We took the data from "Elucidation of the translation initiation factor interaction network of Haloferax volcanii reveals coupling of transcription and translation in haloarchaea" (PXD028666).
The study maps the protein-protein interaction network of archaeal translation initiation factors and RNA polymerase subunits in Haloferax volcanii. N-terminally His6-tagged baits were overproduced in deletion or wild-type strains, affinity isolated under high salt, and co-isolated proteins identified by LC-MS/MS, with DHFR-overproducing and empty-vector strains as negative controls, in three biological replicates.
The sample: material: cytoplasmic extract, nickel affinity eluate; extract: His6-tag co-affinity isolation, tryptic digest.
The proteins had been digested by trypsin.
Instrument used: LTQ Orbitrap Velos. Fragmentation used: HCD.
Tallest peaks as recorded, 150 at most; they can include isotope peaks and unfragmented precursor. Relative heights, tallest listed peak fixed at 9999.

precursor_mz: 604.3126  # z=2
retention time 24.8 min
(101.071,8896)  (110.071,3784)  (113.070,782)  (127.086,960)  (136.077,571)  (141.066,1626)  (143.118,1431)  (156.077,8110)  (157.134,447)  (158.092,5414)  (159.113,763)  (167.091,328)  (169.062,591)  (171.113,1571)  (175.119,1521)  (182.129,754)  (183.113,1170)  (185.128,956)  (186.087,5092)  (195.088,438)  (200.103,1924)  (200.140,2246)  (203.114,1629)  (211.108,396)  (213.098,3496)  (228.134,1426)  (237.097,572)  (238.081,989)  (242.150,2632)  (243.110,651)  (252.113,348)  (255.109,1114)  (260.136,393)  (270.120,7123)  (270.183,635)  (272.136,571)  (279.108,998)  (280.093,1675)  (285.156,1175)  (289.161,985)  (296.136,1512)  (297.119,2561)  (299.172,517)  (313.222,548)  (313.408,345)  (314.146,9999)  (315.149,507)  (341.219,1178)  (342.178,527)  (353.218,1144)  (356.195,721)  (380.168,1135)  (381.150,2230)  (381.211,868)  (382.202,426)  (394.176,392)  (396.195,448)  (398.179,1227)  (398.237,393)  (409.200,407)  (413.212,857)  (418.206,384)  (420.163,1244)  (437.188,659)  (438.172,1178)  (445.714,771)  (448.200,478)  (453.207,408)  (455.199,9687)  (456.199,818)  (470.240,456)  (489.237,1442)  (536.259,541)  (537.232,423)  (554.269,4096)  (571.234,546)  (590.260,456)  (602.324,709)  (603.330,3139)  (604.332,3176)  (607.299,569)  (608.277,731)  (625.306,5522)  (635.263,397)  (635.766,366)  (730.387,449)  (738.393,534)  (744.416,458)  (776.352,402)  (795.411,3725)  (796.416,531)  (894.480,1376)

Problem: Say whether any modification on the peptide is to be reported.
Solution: No, nothing to report.

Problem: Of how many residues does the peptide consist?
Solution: 13 residues.

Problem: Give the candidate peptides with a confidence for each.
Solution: NAQVGIAVGQGGH - confident, 99%

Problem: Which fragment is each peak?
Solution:
  314.146 b3
  455.199 y5
  101.071 immonium Q
  156.077 y1
  270.120 y3
  625.306 y7
  158.092 a2
  186.087 b2
  554.269 y6
  110.071 immonium H
  795.411 y9
  213.098 y2
  242.150 internal GIA
  297.119 b3-NH3
  200.140 internal QV-CO
  381.150 y4-NH3
  200.103 internal AQ
  171.113 internal GI
  296.136 b3-H2O
  143.118 internal GI-CO
  228.134 internal QV
  894.480 y10
  398.179 y4
  341.219 internal VGIA
  438.172 y5-NH3
  285.156 internal QVG
  380.168 y4-H2O
  185.128 internal IA
  413.212 b4
  456.199 y5 M+1
  608.277 y7-NH3
  356.195 internal AQVG
  243.110 internal GQG
  270.183 internal VGI
  169.062 b2-NH3
  738.393 y8
  796.416 y9 M+1
  342.178 internal VGQG
  299.172 internal AQV
  315.149 b3 M+1
  470.240 b5
  157.134 internal IA-CO
  195.088 y2-H2O
  453.207 b5-NH3
  398.237 internal QVGI

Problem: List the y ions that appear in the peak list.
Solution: y1, y2, y3, y4, y5, y6, y7, y8, y9 and y10.

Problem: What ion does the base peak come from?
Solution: That peak, m/z 314.146, is b3: the first 3 residues (NAQ), charge 1+.

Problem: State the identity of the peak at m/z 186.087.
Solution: That's b2 at m/z 186.087, in other words the first 2 residues (NA), charge 1+.